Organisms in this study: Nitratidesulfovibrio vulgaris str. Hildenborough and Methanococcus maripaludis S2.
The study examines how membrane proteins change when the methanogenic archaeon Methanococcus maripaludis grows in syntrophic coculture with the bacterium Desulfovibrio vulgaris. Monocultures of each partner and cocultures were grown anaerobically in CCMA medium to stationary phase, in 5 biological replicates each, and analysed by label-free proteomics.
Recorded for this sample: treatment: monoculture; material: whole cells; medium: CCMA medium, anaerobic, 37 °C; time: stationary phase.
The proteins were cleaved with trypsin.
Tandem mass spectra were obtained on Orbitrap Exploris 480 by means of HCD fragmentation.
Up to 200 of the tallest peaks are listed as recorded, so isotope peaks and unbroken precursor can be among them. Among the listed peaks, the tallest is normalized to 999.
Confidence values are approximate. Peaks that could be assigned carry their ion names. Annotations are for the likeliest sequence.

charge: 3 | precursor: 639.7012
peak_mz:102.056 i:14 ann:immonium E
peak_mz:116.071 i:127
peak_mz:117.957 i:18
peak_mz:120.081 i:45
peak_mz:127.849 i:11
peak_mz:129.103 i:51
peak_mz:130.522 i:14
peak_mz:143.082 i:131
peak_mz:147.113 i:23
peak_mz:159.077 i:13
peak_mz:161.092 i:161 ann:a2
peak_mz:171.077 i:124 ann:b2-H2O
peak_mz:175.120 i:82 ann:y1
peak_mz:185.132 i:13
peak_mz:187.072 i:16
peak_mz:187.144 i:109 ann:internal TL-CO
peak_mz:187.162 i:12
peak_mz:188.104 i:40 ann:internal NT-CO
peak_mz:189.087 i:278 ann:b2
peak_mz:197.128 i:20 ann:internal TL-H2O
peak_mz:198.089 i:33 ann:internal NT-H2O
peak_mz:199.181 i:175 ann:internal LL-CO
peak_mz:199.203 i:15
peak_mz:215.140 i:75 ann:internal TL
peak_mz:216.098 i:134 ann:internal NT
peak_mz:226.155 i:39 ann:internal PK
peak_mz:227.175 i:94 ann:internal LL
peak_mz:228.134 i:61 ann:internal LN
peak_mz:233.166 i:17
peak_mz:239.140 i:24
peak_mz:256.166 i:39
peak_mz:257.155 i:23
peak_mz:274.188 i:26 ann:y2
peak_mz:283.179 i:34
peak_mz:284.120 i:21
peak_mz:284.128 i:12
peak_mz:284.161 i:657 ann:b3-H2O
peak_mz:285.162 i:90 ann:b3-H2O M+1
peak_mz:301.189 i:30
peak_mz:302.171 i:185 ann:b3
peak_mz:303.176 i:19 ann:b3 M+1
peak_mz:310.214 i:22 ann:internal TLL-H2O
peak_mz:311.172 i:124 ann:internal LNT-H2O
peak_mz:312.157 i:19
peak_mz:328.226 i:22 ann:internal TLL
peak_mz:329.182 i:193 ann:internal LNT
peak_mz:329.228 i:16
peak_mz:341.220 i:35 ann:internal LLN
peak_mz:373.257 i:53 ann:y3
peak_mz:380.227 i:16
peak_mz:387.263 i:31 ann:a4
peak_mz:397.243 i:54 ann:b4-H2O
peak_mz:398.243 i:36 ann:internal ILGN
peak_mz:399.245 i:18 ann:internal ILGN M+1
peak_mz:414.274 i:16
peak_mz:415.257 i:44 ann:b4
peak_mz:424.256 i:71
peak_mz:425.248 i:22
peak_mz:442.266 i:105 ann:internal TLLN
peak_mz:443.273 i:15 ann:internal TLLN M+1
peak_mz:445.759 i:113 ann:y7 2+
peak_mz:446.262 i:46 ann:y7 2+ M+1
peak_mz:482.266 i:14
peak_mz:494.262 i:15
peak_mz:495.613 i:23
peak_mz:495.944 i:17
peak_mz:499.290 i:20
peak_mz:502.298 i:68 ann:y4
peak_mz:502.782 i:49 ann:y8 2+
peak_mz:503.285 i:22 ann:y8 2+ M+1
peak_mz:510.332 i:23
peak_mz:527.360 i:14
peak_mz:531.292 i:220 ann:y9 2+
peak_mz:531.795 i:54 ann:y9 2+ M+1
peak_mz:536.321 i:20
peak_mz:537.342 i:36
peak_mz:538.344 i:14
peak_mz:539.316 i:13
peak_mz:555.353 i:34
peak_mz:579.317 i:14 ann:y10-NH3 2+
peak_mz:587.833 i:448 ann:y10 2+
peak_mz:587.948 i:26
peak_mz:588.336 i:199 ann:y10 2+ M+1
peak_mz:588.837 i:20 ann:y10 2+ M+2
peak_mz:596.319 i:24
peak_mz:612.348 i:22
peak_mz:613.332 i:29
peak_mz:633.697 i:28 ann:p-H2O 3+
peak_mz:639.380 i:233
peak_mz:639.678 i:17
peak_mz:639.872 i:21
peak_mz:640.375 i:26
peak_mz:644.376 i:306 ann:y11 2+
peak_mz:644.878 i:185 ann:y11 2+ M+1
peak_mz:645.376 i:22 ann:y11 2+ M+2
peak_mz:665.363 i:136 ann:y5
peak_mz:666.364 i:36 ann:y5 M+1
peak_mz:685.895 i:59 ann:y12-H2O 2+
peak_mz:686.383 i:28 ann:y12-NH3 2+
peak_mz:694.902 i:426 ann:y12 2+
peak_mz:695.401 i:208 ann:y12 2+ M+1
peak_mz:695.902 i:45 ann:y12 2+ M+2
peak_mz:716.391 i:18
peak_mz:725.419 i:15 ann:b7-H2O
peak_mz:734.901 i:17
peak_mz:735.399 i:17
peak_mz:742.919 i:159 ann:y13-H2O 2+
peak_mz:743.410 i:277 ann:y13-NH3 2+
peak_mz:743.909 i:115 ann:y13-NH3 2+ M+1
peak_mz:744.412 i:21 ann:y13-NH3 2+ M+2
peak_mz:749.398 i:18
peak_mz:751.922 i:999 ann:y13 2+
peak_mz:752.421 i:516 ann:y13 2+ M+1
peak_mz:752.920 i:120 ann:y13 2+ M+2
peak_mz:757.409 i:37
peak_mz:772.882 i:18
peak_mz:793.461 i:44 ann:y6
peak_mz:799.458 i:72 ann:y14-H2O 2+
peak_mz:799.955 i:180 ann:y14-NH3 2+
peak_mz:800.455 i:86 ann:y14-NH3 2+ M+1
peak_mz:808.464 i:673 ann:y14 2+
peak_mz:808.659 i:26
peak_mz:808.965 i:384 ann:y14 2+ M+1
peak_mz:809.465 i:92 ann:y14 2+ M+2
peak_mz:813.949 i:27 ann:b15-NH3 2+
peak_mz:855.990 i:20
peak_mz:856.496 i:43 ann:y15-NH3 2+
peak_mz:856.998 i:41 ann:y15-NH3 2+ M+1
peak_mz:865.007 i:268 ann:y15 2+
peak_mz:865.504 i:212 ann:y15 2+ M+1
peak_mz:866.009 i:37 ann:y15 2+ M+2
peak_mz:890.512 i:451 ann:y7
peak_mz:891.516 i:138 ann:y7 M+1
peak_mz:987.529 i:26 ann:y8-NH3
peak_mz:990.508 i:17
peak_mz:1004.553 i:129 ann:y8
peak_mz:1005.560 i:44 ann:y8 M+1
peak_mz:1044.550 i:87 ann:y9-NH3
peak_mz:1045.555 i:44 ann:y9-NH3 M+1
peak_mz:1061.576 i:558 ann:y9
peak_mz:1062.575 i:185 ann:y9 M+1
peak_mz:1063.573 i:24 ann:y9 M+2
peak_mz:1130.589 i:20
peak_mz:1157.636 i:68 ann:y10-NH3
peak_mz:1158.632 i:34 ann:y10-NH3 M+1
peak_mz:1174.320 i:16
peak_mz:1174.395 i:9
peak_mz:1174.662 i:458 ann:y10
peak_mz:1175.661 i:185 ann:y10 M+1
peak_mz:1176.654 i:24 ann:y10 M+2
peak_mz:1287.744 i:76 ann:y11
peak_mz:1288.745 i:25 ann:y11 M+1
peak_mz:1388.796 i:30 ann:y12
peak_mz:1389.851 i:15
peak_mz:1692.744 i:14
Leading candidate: STLLNTILGNPKYEVVR [99%]
Error: +4.5 ppm; Explained intensity: 88%; Backbone bonds with an ion: 15 of 16; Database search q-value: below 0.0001; Source protein: ABC transporter ATP-binding protein (MMP1168, Q6LY25); Location: 41-57; Taxon: Methanococcus maripaludis; Neutral mass: 1916.082 Da; Residues whose order the peaks leave open: S1-T2